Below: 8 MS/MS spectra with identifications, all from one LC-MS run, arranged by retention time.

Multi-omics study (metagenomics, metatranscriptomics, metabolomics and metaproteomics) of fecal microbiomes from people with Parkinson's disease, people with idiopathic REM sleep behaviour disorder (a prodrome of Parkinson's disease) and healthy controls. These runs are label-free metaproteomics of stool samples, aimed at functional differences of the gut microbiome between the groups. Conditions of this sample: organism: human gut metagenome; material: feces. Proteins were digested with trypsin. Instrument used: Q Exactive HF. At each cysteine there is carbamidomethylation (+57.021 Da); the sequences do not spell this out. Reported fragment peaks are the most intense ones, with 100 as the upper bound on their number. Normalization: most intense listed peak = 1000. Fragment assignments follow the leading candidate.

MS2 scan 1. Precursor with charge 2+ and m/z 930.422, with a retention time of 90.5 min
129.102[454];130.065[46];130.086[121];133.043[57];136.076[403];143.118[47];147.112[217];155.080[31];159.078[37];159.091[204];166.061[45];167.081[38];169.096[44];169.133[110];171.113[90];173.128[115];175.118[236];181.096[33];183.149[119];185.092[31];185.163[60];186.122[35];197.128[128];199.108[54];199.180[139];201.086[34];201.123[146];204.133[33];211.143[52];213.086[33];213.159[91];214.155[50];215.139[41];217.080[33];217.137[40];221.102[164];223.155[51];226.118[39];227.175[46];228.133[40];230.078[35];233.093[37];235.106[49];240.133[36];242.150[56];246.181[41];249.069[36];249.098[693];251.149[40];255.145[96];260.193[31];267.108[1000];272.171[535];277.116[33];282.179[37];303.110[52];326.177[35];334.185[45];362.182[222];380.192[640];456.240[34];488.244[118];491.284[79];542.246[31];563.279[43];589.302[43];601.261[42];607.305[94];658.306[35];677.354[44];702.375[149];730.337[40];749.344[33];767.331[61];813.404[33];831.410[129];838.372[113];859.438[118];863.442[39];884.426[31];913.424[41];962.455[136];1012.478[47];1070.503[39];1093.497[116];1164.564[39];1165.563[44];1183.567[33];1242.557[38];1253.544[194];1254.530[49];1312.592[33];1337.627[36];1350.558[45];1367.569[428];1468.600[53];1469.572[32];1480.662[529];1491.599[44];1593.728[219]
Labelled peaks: {"imm C(cam)": 133.04, "internal IS-CO": 173.13, "y1": 175.12, "internal TI-H2O": 197.13, "internal IL-CO": 199.18, "internal IS": 201.12, "internal TI": 215.14, "internal SE": 217.08, "internal HI-CO": 223.16, "internal IL": 227.18, "internal LN": 228.13, "b2-H2O": 249.10, "internal HI": 251.15, "y2-NH3": 255.15, "b2": 267.11, "y2": 272.17, "b3-H2O": 362.18, "b3": 380.19, "y4": 488.24, "b5-H2O": 589.30, "y6": 702.38, "b6-H2O": 749.34, "y7-H2O": 813.40, "y7": 831.41, "y8": 962.46, "y9": 1093.50, "y10": 1253.54, "y11-NH3": 1350.56, "y11": 1367.57, "y12": 1480.66, "y13": 1593.73}
Top hit: EHILNCMMETISEPR - 0.99

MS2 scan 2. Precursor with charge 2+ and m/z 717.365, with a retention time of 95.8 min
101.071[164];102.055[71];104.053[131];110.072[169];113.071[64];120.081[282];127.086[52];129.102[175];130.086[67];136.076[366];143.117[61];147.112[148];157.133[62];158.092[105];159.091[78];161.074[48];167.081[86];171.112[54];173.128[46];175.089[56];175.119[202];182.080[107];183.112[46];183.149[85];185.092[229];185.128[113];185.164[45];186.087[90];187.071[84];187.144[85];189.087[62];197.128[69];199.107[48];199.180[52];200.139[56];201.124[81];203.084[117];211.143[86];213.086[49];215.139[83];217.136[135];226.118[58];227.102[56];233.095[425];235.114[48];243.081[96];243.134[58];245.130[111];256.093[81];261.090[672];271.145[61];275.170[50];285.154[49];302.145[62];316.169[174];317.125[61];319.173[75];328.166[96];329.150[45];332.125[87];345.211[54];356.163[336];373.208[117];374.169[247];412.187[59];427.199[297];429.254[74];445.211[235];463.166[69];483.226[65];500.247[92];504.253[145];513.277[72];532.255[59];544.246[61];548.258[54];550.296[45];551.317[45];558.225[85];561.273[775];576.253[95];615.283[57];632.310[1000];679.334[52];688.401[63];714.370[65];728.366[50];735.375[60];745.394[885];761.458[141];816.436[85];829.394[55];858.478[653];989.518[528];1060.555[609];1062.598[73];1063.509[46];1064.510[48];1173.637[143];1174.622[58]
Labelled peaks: {"imm Q": 101.07, "a1": 102.06, "imm M": 104.05, "internal IA-CO": 157.13, "y1-NH3": 158.09, "internal AM-CO": 175.09, "y1": 175.12, "internal IA": 185.13, "internal GQ": 186.09, "internal AM": 203.08, "internal MI-CO": 217.14, "a2": 233.10, "b2-H2O": 243.08, "internal MI": 245.13, "b2": 261.09, "y3-NH3": 302.15, "internal MIA": 316.17, "y3": 319.17, "b3-H2O": 356.16, "b4-H2O": 427.20, "internal IAML": 429.25, "b4": 445.21, "y5": 504.25, "y6-NH3": 544.25, "a5": 548.26, "y6": 561.27, "b5": 576.25, "y7-NH3": 615.28, "y7": 632.31, "y8-NH3": 728.37, "y8": 745.39, "y9": 858.48, "y10": 989.52, "y11": 1060.56, "y12": 1173.64}
Top hit: EMIAMLLAGGQGSR - 0.99

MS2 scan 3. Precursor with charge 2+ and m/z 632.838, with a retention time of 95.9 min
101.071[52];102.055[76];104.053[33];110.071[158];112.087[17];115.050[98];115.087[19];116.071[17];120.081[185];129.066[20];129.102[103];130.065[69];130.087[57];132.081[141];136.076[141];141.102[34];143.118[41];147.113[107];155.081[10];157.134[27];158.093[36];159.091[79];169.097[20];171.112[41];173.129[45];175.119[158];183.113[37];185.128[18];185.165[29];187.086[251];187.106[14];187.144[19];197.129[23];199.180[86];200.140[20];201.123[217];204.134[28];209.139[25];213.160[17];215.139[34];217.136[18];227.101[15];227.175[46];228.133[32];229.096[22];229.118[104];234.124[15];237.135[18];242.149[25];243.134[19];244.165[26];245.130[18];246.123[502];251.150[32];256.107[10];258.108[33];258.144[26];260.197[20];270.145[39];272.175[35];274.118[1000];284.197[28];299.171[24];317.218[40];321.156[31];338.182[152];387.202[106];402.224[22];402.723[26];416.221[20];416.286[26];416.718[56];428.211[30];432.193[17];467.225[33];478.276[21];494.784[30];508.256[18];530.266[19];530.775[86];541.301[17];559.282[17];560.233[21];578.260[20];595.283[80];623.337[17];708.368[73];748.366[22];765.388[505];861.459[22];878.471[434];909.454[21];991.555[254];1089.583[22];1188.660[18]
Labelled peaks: {"imm Q": 101.07, "imm E": 102.06, "imm R-NH3": 112.09, "imm Y": 136.08, "internal LG-CO": 143.12, "y1-NH3": 158.09, "imm W": 159.09, "internal LG": 171.11, "y1": 175.12, "internal IL-CO": 199.18, "internal IL": 227.18, "internal LQ": 242.15, "a2": 246.12, "b2-H2O": 256.11, "internal QE": 258.11, "b2": 274.12, "internal ILG": 284.20, "internal GLQ": 299.17, "y2-NH3": 321.16, "y2": 338.18, "b3": 387.20, "internal GLQE": 428.21, "y3": 467.23, "y4-NH3": 578.26, "y4": 595.28, "y5": 708.37, "y6-NH3": 748.37, "y6": 765.39, "y7": 878.47, "y8": 991.56}
Top hit: SWILGLQEYR - 0.99

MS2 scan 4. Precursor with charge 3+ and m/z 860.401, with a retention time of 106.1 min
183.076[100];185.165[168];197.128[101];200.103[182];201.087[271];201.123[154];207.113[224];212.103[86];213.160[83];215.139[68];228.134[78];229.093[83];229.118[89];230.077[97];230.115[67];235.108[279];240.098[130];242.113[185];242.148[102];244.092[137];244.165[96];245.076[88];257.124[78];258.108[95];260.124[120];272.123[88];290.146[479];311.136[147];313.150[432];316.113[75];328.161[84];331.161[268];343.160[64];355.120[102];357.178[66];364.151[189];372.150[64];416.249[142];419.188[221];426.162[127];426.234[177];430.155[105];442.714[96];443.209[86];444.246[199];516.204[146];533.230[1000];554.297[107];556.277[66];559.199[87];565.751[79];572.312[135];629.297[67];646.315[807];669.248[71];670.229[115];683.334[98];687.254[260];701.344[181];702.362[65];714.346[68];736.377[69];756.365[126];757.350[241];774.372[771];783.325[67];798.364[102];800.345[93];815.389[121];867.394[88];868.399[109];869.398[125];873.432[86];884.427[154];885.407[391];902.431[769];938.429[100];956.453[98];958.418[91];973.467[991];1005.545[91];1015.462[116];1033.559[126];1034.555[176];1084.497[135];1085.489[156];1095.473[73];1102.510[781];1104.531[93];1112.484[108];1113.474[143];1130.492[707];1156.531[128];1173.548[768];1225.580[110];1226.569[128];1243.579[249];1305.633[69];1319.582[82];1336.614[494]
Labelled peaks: {"internal AE-H2O": 183.08, "internal AQ": 200.10, "internal AE": 201.09, "internal DI-CO": 201.12, "internal YA-CO": 207.11, "internal ASA-H2O": 212.10, "internal IN": 228.13, "internal DI": 229.12, "internal ASA": 230.12, "internal YA": 235.11, "internal QE-H2O": 240.10, "b3-H2O": 242.11, "internal IQ": 242.15, "internal EN": 244.09, "internal ED": 245.08, "internal QQ": 257.12, "internal QE": 258.11, "b3": 260.12, "internal AEA": 272.12, "y2": 290.15, "b4-H2O": 313.15, "internal AED": 316.11, "internal AQQ": 328.16, "b4": 331.16, "internal INE": 357.18, "internal YAE": 364.15, "internal QEN": 372.15, "a5": 416.25, "y3": 419.19, "b5-H2O": 426.23, "internal NAED": 430.16, "y7-H2O 2+": 442.71, "y7-NH3 2+": 443.21, "b5": 444.25, "y4-NH3": 516.20, "y4": 533.23, "b6-H2O": 554.30, "y5": 646.32, "b7-H2O": 683.33, "b7": 701.34, "y6-H2O": 756.37, "y6-NH3": 757.35, "y6": 774.37, "b8-NH3": 798.36, "b8": 815.39, "b9-NH3": 869.40, "y7-H2O": 884.43, "y7-NH3": 885.41, "y7": 902.43, "y8": 973.47, "b10": 1015.46, "y9-H2O": 1084.50, "y9-NH3": 1085.49, "y9": 1102.51, "b11-H2O": 1112.48, "b11-NH3": 1113.47, "b11": 1130.49, "y10-NH3": 1156.53, "y10": 1173.55, "b12": 1243.58, "y11-NH3": 1319.58, "y11": 1336.61}
Top hit: TASAIQENAEDIYAEAQQINEDR - 0.99

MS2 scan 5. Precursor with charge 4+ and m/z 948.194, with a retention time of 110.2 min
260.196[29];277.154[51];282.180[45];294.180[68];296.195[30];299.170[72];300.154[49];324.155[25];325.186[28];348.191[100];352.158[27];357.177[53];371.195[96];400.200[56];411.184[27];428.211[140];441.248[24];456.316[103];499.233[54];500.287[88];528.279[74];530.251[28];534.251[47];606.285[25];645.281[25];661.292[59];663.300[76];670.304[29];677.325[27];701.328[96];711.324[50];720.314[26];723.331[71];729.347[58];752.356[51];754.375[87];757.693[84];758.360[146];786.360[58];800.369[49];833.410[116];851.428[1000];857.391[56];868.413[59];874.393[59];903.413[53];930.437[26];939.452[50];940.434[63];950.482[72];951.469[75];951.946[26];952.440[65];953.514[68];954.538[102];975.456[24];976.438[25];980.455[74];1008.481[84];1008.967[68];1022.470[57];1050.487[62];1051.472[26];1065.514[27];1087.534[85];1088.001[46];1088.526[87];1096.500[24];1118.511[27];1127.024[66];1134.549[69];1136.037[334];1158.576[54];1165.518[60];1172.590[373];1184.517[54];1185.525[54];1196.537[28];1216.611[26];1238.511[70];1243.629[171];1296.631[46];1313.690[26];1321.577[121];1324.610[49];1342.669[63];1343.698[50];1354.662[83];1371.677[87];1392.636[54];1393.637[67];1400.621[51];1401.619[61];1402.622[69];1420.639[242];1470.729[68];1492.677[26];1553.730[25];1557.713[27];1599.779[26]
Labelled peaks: {"y2-NH3": 277.15, "internal PLA": 282.18, "y2": 294.18, "internal PPE": 324.16, "b3": 371.20, "internal PPES": 411.18, "y3": 441.25, "y4": 528.28, "b4": 534.25, "b5-H2O": 645.28, "b5": 663.30, "b6": 720.31, "y6": 754.38, "y21 3+": 757.69, "y7-H2O": 833.41, "y7": 851.43, "b8": 874.39, "y8": 950.48, "y16 2+": 951.47, "b28 3+": 980.46, "y18 2+": 1008.48, "y19-NH3 2+": 1050.49, "y21-H2O 2+": 1127.02, "y21 2+": 1136.04, "y10": 1158.58, "b11": 1238.51, "y25-NH3 2+": 1296.63, "b27 2+": 1420.64}
Top hit: LEQYEGPGFCGPLAPGTGGPFTTCHAHVPPESFFK - 0.90

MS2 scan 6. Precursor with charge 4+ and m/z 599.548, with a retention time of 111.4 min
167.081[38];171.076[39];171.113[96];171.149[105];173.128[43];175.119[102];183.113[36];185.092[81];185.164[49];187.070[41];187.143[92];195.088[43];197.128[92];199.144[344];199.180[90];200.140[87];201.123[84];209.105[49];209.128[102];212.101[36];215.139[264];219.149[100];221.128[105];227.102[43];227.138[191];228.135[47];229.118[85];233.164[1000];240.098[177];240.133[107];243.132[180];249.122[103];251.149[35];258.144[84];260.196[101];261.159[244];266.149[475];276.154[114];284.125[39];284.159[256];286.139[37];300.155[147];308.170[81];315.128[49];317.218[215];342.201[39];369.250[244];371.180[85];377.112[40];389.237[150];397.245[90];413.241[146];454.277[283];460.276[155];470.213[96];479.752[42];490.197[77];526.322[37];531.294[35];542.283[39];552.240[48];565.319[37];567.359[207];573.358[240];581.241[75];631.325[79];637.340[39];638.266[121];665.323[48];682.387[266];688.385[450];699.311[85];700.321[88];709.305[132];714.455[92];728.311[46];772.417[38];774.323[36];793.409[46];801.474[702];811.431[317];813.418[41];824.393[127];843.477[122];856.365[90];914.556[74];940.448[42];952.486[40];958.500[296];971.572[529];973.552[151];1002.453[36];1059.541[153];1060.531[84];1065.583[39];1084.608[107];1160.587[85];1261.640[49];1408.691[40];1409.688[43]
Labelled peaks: {"y6 3+": 228.14, "a2": 233.16, "y2": 260.20, "b2": 261.16, "internal LHG": 308.17, "internal EQG": 315.13, "y3": 317.22, "y4": 454.28, "y8 2+": 479.75, "y5": 567.36, "y11 2+": 631.33, "y6": 682.39, "y7-H2O": 793.41, "y7": 811.43, "y8": 958.50, "y9": 1059.54, "y10": 1160.59, "y11": 1261.64}
Top hit: FLEQGGFHAFTTTFEDLHGLK - 0.99

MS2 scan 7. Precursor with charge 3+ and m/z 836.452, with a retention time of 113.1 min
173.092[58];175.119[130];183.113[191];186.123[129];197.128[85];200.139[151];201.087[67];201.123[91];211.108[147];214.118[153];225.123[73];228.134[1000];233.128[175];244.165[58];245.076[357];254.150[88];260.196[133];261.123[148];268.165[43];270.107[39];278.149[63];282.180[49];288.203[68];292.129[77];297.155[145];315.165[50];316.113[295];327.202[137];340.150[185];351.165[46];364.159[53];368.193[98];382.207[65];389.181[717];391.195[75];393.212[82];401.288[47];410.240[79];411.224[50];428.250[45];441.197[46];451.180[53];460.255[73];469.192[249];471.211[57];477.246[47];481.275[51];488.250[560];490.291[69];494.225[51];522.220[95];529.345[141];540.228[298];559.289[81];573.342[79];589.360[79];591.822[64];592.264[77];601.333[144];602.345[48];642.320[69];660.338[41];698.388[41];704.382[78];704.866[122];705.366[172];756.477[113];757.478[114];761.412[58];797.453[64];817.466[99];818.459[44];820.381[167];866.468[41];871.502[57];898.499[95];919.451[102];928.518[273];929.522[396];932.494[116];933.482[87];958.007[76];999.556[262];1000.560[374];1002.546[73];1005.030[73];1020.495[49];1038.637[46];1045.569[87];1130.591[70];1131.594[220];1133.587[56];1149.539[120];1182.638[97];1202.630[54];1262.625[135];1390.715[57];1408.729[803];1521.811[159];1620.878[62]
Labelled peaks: {"a2": 200.14, "b2-NH3": 211.11, "b2": 228.13, "y2": 260.20, "internal NVT-H2O": 297.16, "internal NVT": 315.17, "b3": 327.20, "internal PEH": 364.16, "internal PYQ": 389.18, "internal YQV": 391.20, "b4-H2O": 410.24, "b4-NH3": 411.22, "b4": 428.25, "internal IPEH": 477.25, "b5-H2O": 481.28, "internal PYQV": 488.25, "y4": 490.29, "y5": 589.36, "y10 2+": 591.82, "internal PYQVI": 601.33, "internal PYQVIP": 698.39, "y6": 704.38, "y12 2+": 704.87, "y12 2+ M+1": 705.37, "y13 2+": 761.41, "y7": 817.47, "y15-NH3 2+": 866.47, "y8": 932.49, "y17 2+": 1005.03, "y9": 1045.57, "y20-H2O 2+": 1131.59, "y10": 1182.64, "y12-H2O": 1390.72, "y12": 1408.73, "y13": 1521.81, "y14": 1620.88}
Top hit: INVTAPYQVIPEHLDIDVTELK - 0.99

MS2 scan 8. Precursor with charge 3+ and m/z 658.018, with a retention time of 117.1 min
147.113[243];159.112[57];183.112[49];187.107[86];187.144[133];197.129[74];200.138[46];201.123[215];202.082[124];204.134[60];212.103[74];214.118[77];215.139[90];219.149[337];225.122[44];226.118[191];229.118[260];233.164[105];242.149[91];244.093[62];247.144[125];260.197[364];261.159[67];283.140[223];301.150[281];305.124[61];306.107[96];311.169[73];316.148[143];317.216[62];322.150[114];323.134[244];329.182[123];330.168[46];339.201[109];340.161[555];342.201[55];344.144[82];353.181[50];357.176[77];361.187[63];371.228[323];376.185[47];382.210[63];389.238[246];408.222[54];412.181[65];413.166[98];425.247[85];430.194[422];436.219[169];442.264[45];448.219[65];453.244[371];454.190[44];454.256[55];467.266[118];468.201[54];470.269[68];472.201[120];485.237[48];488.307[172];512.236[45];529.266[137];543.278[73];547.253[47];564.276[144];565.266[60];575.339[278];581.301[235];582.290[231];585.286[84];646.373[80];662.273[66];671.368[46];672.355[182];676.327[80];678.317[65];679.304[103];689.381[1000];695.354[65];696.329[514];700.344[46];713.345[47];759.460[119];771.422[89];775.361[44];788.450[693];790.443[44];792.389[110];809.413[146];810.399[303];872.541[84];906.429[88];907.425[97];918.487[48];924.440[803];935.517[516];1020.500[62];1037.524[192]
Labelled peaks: {"y1": 147.11, "internal SV-CO": 159.11, "internal SV": 187.11, "internal DL-CO": 201.12, "internal NS": 202.08, "b2": 212.10, "internal VN": 214.12, "internal FV-CO": 219.15, "internal PQ": 226.12, "internal DL": 229.12, "internal IF-CO": 233.16, "internal QL": 242.15, "internal QD": 244.09, "internal FV": 247.14, "y2": 260.20, "internal IF": 261.16, "internal VNS-H2O": 283.14, "internal VNS": 301.15, "internal SVE": 316.15, "b3-H2O": 322.15, "b3-NH3": 323.13, "internal PQL": 339.20, "b3": 340.16, "internal LDI": 342.20, "internal DLD": 344.14, "internal LQD": 357.18, "internal FVN": 361.19, "y3-H2O": 371.23, "internal DIF": 376.19, "y3": 389.24, "a4": 425.25, "internal NSVE": 430.19, "b4-NH3": 436.22, "internal FVNS": 448.22, "b4": 453.24, "internal QDLD": 472.20, "internal QLQD": 485.24, "y4": 488.31, "b5-NH3": 564.28, "y5": 575.34, "b5": 581.30, "internal PQLQD": 582.29, "y6-H2O": 671.37, "y6-NH3": 672.36, "b6-H2O": 678.32, "b6-NH3": 679.30, "y6": 689.38, "b6": 696.33, "y7-NH3": 771.42, "y7": 788.45, "b7-NH3": 792.39, "b7": 809.41, "b8-H2O": 906.43, "b8-H2O M+1": 907.43, "y8-NH3": 918.49, "b8": 924.44, "y8": 935.52, "b9-NH3": 1020.50, "b9": 1037.52}
Top hit: NPQLQDLDIFVNSVEIK - 0.99